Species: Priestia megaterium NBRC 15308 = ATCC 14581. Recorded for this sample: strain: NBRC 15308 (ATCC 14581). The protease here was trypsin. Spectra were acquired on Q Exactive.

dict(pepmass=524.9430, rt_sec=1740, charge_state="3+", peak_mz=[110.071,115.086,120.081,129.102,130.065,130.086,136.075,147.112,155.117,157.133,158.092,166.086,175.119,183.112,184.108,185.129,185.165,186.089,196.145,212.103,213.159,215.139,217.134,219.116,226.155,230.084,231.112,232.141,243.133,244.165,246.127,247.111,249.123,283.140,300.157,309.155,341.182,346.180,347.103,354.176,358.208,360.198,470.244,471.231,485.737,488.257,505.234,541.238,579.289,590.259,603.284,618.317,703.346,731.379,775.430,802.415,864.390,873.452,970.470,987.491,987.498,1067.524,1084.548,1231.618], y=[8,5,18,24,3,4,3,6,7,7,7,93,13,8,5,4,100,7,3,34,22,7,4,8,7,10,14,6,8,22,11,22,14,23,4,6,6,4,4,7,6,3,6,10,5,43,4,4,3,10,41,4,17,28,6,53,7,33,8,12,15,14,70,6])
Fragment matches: 185.165 a2, 1084.548 y10, 802.415 y7, 488.257 y4, 603.284 y5, 212.103 int(PN), 873.452 y8, 731.379 y6, 283.140 int(PNA), 213.159 b2, 120.081 immonium F, 987.498 y9, 1067.524 y10-NH3, 175.119 y1, 471.231 y4-NH3, 970.470 y9-NH3, 243.133 int(IE), 158.092 y1-NH3, 354.176 int(PNAA), 215.139 int(IE-CO), 186.089 int(NA), 232.141 y2, 470.244 y4-H2O, 1231.618 y11, 184.108 int(PN-CO), 485.737 y9-NH3(2+), 360.198 y3
Candidate sequences: {"VIEFPNAAKDQQGR": "firm"}
PTMs: none | Formula: C68H109N21O22 | Calculated mass: 1571.8056 Da | Mass error: +1.0 ppm | Share of listed intensity explained: 61% | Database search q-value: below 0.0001 | Protein match: Inosine-5'-monophosphate dehydrogenase (guaB, A0A0B6AHX8) | Species: Priestia megaterium | Measured neutral mass: 1571.807 Da